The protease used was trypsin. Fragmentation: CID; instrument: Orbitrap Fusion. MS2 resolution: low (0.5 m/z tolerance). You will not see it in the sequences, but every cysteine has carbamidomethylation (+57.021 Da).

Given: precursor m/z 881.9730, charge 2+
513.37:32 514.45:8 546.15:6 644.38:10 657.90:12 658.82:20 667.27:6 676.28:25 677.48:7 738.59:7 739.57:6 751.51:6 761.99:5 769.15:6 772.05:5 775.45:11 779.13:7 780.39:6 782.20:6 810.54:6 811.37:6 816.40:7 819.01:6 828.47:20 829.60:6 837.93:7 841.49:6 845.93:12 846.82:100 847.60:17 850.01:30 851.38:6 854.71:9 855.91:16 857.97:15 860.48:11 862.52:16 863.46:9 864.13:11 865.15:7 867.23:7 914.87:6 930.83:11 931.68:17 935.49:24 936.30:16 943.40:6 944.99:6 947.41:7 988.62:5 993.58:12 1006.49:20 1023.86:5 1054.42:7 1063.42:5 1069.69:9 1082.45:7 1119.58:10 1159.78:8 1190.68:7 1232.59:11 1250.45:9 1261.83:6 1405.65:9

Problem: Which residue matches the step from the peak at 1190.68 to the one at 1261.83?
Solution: They sit 71.15 apart, and that matches alanine (A) (residue mass 71.04).

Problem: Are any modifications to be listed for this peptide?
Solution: Yes, this peptide carries oxidation on M1.

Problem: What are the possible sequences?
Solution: {"M(+15.99)PLGSAALAGTTYPIQR": "99%"}

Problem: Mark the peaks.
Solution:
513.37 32 y4
514.45 8 y4 M+1
546.15 6 unknown
644.38 10 b7
657.90 12 unknown
658.82 20 unknown
667.27 6 unknown
676.28 25 y5
677.48 7 y5 M+1
738.59 7 unknown
739.57 6 unknown
751.51 6 unknown
761.99 5 unknown
769.15 6 unknown
772.05 5 unknown
775.45 11 unknown
779.13 7 unknown
780.39 6 unknown
782.20 6 unknown
810.54 6 b9-H2O
811.37 6 unknown
816.40 7 unknown
819.01 6 unknown
828.47 20 b9
829.60 6 b9 M+1
837.93 7 unknown
841.49 6 unknown
845.93 12 unknown
846.82 100 unknown
847.60 17 unknown
850.01 30 unknown
851.38 6 unknown
854.71 9 unknown
855.91 16 unknown
857.97 15 unknown
860.48 11 y7-H2O
862.52 16 unknown
863.46 9 unknown
864.13 11 unknown
865.15 7 unknown
867.23 7 unknown
914.87 6 unknown
930.83 11 unknown
931.68 17 unknown
935.49 24 y8
936.30 16 y8 M+1
943.40 6 unknown
944.99 6 unknown
947.41 7 unknown
988.62 5 unknown
993.58 12 unknown
1006.49 20 y9
1023.86 5 unknown
1054.42 7 unknown
1063.42 5 unknown
1069.69 9 unknown
1082.45 7 unknown
1119.58 10 y10
1159.78 8 unknown
1190.68 7 y11
1232.59 11 b13-H2O
1250.45 9 b13
1261.83 6 y12
1405.65 9 y14